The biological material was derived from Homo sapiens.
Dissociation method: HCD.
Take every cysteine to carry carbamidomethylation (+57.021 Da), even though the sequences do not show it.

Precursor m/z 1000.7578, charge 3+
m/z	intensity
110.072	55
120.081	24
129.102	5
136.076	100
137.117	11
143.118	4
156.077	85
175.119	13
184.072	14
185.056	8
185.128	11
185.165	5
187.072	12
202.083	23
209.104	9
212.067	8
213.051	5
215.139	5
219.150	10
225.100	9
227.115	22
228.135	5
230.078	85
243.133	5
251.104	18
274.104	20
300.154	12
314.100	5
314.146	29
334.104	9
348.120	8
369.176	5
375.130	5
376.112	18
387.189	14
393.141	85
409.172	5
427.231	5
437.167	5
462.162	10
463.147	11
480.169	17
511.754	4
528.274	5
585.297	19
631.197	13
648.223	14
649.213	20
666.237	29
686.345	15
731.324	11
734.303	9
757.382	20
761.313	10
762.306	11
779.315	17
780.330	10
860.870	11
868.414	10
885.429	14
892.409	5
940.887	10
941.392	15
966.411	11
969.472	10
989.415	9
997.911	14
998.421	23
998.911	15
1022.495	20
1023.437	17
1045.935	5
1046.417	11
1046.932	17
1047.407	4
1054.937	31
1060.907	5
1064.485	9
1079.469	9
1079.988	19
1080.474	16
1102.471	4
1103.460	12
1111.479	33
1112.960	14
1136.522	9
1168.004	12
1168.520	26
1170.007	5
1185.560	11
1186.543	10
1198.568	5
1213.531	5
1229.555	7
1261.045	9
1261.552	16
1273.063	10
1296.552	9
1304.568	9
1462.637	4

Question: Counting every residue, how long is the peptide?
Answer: Residues: 26.

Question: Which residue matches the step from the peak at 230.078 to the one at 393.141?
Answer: The step is 163.063; tyrosine (Y) has residue mass 163.063 and matches it.

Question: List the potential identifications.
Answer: NDYSGEILNNCCVM(ox)EYHQATGTLSAH
Confidence: 99%

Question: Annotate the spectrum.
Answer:
- 156.077: y1+
- 227.115: y2+
- 314.146: y3+
- 427.231: y4+
- 528.274: y5+
- 585.297: y6+
- 686.345: y7+
- 757.382: y8+
- 885.429: y9+
- 1022.495: y10+
- 511.754: y10++
- 1185.560: y11+
- 731.324: y13++
- 860.870: y15++
- 940.887: y16++
- 997.911: y17++
- 1054.937: y18++
- 1111.479: y19++
- 1168.004: y20++
- 1261.045: y22++
- 1304.568: y23++
- 230.078: b2+
- 393.141: b3+
- 480.169: b4+
- 666.237: b6+
- 779.315: b7+
- 892.409: b8+
- 209.104: y2-H2O+
- 868.414: y9-NH3+
- 1168.520: y11-NH3+
- 1045.935: y18-H2O++
- 1046.417: y18-NH3++
- 1079.469: y19-CH4SO++
- 212.067: b2-H2O+
- 213.051: b2-NH3+
- 375.130: b3-H2O+
- 376.112: b3-NH3+
- 462.162: b4-H2O+
- 463.147: b4-NH3+
- 648.223: b6-H2O+
- 649.213: b6-NH3+
- 761.313: b7-H2O+
- 762.306: b7-NH3+
- 989.415: b9-NH3+
- 1102.471: b10-H2O+
- 1103.460: b10-NH3+
- 202.083: a2+
- 187.072: int. GE
- 215.139: int. TL
- 228.135: int. LN
- 243.133: int. EI
- 251.104: int. YS
- 274.104: int. SGE
- 300.154: int. GEI
- 387.189: int. SGEI
- 437.167: int. YSGE
- 110.072: imm(H)
- 136.076: imm(Y)
- 941.392: y16++ M+1
- 998.421: y17++ M+1
- 1261.552: y22++ M+1

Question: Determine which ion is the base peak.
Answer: The peak at m/z 136.076 is imm(Y): the immonium ion of tyrosine.

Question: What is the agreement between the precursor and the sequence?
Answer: Expected m/z 1000.7567; deviation +1.1 ppm.